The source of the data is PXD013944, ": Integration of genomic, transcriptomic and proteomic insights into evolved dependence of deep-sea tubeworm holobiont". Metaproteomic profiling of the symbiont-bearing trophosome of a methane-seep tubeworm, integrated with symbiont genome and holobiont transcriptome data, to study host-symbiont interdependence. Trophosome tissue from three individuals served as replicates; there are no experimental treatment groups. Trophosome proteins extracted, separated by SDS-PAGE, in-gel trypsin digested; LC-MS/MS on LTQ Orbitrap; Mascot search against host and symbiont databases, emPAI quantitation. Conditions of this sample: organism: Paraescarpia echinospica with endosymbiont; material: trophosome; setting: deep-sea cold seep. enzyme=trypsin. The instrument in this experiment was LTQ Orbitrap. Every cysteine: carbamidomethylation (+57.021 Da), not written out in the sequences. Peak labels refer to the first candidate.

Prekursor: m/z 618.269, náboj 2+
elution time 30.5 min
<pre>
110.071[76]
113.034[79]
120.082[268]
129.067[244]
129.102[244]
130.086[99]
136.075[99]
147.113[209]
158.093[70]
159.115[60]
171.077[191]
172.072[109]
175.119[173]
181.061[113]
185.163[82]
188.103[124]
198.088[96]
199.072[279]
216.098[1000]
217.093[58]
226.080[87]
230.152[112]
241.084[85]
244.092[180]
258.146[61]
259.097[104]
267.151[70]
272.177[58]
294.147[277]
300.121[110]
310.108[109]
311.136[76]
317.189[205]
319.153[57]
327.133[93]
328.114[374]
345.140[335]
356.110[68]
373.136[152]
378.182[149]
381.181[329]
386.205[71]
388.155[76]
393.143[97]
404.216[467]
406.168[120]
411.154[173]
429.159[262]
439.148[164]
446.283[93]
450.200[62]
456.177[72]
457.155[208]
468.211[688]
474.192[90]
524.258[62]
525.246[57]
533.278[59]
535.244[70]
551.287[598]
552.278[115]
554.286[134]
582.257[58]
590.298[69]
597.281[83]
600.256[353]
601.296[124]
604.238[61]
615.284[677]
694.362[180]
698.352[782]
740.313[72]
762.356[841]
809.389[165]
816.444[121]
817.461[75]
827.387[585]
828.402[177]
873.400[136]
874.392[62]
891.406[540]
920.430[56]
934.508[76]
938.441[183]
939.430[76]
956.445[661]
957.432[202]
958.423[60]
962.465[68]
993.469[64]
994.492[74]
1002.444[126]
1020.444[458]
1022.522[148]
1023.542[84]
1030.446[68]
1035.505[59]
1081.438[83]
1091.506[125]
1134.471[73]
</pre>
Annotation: y1 +K = 147.113, y2 +M(ox) = 294.147, y3 +S = 381.181, y4 +S = 468.211, y5 +F = 615.284, y6 +F = 762.356, y7 +E = 891.406, y8 +E = 1020.444, y9 +N = 1134.471, b2 +TN = 216.098, b3 +E = 345.140, b4 +E = 474.192, y1-H2O = 129.102, y1-NH3 = 130.086, y2-CH4SO = 230.152, y4-CH4SO = 404.216, y4-H2O = 450.200, y5-CH4SO = 551.287, y5-H2O = 597.281, y6-CH4SO = 698.352, b2-H2O = 198.088, b2-NH3 = 199.072, b3-H2O = 327.133, b3-NH3 = 328.114, b4-H2O = 456.177, b4-NH3 = 457.155, a2 = 188.103, internal-NEE = 373.136, immonium F = 120.082
Proposed peptide: TNEEFFSSM(ox)K - confident
Elemental formula: C53H78N12O20S | Explained intensity: 52% | Order taken from the database: none